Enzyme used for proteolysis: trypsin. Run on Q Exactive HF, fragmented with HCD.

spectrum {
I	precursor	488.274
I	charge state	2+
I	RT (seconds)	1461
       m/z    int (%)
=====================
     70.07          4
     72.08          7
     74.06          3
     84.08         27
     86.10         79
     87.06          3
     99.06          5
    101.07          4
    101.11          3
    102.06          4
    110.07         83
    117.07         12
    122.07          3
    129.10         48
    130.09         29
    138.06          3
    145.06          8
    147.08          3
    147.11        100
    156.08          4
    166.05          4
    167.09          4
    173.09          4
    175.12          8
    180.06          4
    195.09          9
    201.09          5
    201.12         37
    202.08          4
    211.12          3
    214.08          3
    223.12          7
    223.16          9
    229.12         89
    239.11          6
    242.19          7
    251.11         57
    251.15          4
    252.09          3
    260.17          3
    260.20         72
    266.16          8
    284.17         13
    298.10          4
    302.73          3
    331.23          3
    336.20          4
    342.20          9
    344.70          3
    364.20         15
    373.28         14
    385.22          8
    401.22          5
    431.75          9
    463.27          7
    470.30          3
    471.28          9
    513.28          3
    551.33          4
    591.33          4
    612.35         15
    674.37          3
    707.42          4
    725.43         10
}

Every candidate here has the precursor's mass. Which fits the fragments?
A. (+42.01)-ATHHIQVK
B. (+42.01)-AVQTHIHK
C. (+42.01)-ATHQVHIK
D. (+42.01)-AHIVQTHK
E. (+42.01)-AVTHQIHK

The answer is D, (+42.01)-AHIVQTHK.

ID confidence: 99%
Assigned peaks:
ion	m/z
immonium V	72.08
immonium T	74.06
immonium K-NH3	84.08
immonium L/I	86.10
immonium Q	101.07
immonium K	101.11
immonium H	110.07
y1-H2O	129.10
y1-NH3	130.09
y1	147.11
internal-TH-CO	211.12
a2	223.12
internal-TH	239.11
b2	251.11
y2-H2O	266.16
y2	284.17
a3	336.20
b3	364.20
y3	385.22
y7 2+	431.75
b4	463.27
y4	513.28
b5	591.33
y5	612.35
b6-H2O	674.37
y6-H2O	707.42
y6	725.43